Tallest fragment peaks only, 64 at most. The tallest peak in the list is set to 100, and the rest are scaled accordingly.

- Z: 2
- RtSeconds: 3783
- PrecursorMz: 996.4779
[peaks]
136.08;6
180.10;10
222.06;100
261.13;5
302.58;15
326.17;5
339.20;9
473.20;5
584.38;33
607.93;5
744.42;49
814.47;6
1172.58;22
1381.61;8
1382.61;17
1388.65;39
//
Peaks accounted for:
m/z 584.38: y5
m/z 814.47: y7 +ET
m/z 1172.58: y11
m/z 1388.65: y13 +SE
m/z 261.13: b2 +LM[Oxidation]
m/z 326.17: b3-CH4SO
m/z 473.20: b4-H2O
m/z 339.20: internal PLQ
Match: LM[Oxidation]ETLSEGGEDETPLQVK
Confidence in the match: 0.90
Mods: oxidation on M2
Chemical formula: C83H138N20O34S
Cleavages seen: 5 of 17
From protein: Calcium-transporting ATPase (KK1_015276, A0A151SYF5)
Residues: 254-271
Protein's organism: Cajanus cajan
Observed mass: 1990.941 Da
Residues the ladder does not order: L1-M2, E3-L5, S6-E7, G8-D11, E12-T13, P14-K18

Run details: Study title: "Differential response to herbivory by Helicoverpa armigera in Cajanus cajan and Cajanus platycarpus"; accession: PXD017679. Organism: Cajanus cajan. Sample details: material: leaf. The proteins underwent trypsin digestion. Recorded on Q Exactive HF.